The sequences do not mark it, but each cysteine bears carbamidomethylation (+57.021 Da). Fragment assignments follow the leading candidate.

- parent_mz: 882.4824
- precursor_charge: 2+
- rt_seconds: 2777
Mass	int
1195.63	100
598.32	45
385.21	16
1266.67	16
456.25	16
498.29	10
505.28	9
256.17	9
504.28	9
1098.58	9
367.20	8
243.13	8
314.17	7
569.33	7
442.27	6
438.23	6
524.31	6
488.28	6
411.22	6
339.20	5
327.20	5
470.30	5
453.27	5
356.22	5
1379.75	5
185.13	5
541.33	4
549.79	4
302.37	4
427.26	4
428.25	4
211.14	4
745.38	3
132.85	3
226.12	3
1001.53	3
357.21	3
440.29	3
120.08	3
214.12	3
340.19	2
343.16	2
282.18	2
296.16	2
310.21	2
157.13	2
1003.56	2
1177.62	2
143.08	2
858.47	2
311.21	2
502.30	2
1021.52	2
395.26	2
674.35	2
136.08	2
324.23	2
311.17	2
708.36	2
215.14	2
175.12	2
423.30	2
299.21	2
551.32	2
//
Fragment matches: 175.12 -> y1 | 488.28 -> y4 | 674.35 -> y6 | 745.38 -> y7 | 858.47 -> y8 | 1001.53 -> y9 | 1098.58 -> y10 | 549.79 -> y10++ | 1195.63 -> y11 | 598.32 -> y11++ | 1266.67 -> y12 | 1379.75 -> y13 | 143.08 -> b2 | 256.17 -> b3 | 385.21 -> b4 | 498.29 -> b5 | 569.33 -> b6 | 1177.62 -> y11-H2O | 367.20 -> b4-H2O | 551.32 -> b6-H2O | 357.21 -> a4 | 470.30 -> a5 | 541.33 -> a6 | 157.13 -> internal AL-CO | 185.13 -> internal AL | 215.14 -> internal LE-CO | 243.13 -> internal LE | 282.18 -> internal LAP | 296.16 -> internal ALE-H2O | 314.17 -> internal ALE | 356.22 -> internal LEL | 411.22 -> internal ELAP | 427.26 -> internal ALEL
Suggested sequence: AALELAPPE(+14.02)LAADIAER (confidence 0.90)
PTMs: methylation on E9
Calculated monoisotopic mass: 1762.9465 Da
Error: +2.1 ppm
Cleavages seen: 12 of 16
From protein: Cell shape-determining protein MreB (mreB_1, A0A0C9N220)
Position in protein: 271-287
Protein's organism: Legionella pneumophila
Order not fixed by the main ion series: A12-D13, I14-E16

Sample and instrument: Sample: Legionella pneumophila. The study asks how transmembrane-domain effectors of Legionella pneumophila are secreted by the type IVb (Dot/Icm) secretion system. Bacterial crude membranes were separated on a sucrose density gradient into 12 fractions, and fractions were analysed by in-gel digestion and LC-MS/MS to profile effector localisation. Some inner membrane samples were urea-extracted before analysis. Digested with trypsin. Spectra were acquired by HCD fragmentation; the instrument was Q Exactive.